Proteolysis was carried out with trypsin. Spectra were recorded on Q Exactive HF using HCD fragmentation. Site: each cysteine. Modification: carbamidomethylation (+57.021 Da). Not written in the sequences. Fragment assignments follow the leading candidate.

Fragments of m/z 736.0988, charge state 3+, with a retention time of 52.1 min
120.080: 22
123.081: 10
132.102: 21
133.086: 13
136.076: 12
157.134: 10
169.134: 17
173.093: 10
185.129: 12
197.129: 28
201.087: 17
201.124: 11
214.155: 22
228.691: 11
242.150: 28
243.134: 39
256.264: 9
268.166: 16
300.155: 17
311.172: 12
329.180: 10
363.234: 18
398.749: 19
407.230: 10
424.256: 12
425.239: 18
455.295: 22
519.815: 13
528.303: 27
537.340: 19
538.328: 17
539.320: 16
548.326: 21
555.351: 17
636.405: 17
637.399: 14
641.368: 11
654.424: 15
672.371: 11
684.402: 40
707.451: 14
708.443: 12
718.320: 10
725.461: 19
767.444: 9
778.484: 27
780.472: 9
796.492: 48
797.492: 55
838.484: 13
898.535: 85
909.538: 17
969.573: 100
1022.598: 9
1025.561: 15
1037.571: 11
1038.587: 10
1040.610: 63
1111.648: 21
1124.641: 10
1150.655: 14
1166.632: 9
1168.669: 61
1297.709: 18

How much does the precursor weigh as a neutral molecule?
Neutral mass: 2205.275 Da; formula: (m/z − 1.00728) × 3.

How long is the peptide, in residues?
The peptide is 22 residues long.

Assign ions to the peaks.
132.102: y1 | 157.134: internal AL-CO | 169.134: internal PV-CO | 173.093: internal AT | 185.129: internal AL | 197.129: internal PV | 201.087: internal AE | 201.124: internal LS | 214.155: a2 | 242.150: b2 | 243.134: y2-H2O | 268.166: internal PVA | 300.155: internal LEG | 311.172: b3-H2O | 329.180: b3 | 424.256: b4-H2O | 425.239: b4-NH3 | 528.303: y5 | 537.340: b5-H2O | 538.328: b5-NH3 | 555.351: b5 | 636.405: b6-H2O | 654.424: b6 | 684.402: y6 | 707.451: b7-H2O | 725.461: b7 | 778.484: b8-H2O | 796.492: b8 | 797.492: y7 | 898.535: y8 | 969.573: y9 | 1022.598: y10-H2O | 1040.610: y10 | 1111.648: y11 | 1150.655: y12-H2O | 1168.669: y12 | 1297.709: y13

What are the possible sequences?
QLSILVAALEGAAATLRPVAEL
Assignment confidence: confident
Alternative assignments: nothing close

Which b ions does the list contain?
b2, b3, b5, b6, b7 and b8.